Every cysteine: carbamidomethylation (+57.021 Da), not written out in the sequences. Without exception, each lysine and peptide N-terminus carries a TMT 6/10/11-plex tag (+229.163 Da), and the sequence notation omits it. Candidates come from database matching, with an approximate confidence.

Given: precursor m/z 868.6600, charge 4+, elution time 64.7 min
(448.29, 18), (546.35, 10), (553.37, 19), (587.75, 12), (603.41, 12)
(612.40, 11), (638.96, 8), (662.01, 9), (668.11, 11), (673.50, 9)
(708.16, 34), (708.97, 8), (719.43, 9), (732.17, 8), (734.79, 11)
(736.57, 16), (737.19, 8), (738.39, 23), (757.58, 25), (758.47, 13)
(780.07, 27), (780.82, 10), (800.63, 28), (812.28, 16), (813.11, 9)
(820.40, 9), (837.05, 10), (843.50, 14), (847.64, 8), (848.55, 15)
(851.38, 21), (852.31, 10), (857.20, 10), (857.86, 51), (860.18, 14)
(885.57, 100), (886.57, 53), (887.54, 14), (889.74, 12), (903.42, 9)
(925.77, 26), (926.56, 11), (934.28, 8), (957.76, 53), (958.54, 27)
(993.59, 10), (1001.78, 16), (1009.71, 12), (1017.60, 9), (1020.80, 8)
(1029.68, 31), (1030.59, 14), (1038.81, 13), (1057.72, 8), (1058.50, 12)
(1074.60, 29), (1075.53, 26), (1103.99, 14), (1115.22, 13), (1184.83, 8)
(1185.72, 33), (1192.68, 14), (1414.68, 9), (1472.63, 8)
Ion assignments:
y5	546.35
y6 +G	603.41
y10	903.42
y12 +GG	1017.60
y13 +G	1074.60
y17	1414.68
y17^2	708.16
y18^2 +G	736.57
y19^2 +S	780.07
y20^2 +H	848.55
y22^2 +PG	925.77
b2 +AF	448.29
b4 +PQ	673.50
b6 +PD	885.57
b12^2	812.28
b15^2 +PGH	957.76
b17^2 +SG	1029.68
b18^3 +P	719.43
b19^3 +G	738.39
b17-18^2	1020.80
b6 M+1	886.57
Assignment: AFPQPDPQRPQMPGHSGPGGEGGGGGGEGWGAGR
Confidence in the match: 0.99
Chemical formula: C145[13C]4H220N47[15N]O47S
Precursor error: -0.5 ppm
Bond coverage: 15 of 33
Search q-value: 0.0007
From protein: Protein FAM171A2 (FAM171A2, A8MVW0)
Location: 575-608
Protein's organism: Homo sapiens
Residues whose order the peaks leave open: A1-F2, P3-Q4, P5-D6, P7-M12, P13-G14, G20-E21, G25-E28, W30-R34

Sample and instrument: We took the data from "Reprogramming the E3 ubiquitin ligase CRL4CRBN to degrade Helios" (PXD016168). The material is from Homo sapiens. Sample conditions: run type: fraction series; strain: Jurkat; material: cells; health: T-cell acute lymphoblastic leukemia cell line; time: 4 hours; tmt channels: vehicle (DMSO) x3, ALV1 1 µM, ALV2 1 µM; fraction: 16. The digestion used trypsin. The instrument in this experiment was Orbitrap Fusion Lumos; ions were fragmented by CID. Fragment m/z values are accurate only to about 0.5.